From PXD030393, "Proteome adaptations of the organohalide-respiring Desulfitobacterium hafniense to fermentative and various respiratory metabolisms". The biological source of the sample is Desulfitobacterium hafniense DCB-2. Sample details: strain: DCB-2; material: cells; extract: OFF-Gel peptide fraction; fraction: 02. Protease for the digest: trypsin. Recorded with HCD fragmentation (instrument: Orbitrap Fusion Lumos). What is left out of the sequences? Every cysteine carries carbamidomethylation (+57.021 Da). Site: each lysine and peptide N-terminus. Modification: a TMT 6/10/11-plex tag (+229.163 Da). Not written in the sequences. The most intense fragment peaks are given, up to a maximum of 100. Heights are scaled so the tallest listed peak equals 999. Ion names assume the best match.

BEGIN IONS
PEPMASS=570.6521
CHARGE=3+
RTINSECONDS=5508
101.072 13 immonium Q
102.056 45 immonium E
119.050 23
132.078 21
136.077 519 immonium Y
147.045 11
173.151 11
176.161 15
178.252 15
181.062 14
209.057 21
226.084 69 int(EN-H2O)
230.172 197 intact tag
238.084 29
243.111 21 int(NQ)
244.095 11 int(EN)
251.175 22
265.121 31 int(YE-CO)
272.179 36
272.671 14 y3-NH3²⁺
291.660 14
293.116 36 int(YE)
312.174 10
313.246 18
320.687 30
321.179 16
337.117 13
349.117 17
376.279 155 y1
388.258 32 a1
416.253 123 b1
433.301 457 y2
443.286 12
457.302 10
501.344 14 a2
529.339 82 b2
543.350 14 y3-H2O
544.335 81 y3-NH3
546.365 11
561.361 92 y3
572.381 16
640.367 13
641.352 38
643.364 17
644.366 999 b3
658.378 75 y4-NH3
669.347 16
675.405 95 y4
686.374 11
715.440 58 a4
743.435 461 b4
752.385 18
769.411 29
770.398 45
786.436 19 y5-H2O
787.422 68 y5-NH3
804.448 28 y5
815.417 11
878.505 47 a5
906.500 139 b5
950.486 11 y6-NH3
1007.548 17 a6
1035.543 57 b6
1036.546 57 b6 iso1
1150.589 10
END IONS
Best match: WIDVYENQGK 0.99
Modified residues: only the fixed ones | Molecular formula: C73[13C]8H122N16[15N]2O22 | Calculated mass: 1708.9190 Da | Mass error: +9.0 ppm | Intensity explained: 87% | Backbone bonds with an ion: 9 of 9 | Protein: Oligopeptidase F (Dhaf_3050, B8G012) | Protein's organism: Desulfitobacterium hafniense | Measured neutral mass: 1708.934 Da | Peptide ends: one end was not made by the enzyme